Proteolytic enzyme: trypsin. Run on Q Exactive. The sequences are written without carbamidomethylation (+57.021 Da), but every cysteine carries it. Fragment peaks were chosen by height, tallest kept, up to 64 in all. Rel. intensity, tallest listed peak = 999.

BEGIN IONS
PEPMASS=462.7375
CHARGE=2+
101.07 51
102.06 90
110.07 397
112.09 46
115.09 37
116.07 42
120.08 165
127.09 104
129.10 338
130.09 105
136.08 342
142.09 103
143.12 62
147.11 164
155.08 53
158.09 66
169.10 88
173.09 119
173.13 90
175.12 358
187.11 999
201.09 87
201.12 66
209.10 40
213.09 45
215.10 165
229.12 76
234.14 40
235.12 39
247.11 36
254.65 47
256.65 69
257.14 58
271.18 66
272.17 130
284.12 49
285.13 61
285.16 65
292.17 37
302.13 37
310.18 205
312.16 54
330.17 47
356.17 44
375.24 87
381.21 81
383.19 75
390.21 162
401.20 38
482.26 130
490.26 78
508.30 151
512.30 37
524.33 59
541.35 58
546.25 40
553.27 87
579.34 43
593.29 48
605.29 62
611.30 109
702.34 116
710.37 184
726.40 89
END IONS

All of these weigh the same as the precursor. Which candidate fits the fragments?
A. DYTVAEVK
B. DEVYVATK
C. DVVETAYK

Best fit: C

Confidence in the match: 0.99
Explained peaks:
102.06,immonium E
129.10,y1-H2O
130.09,y1-NH3
136.08,immonium Y
147.11,y1
187.11,a2
215.10,b2
284.12,ETA-H2O internal
292.17,y2-H2O
302.13,ETA internal
310.18,y2
312.16,VET-H2O internal
330.17,VET internal
381.21,y3
401.20,VETA internal
482.26,y4
593.29,y5-H2O
611.30,y5
710.37,y6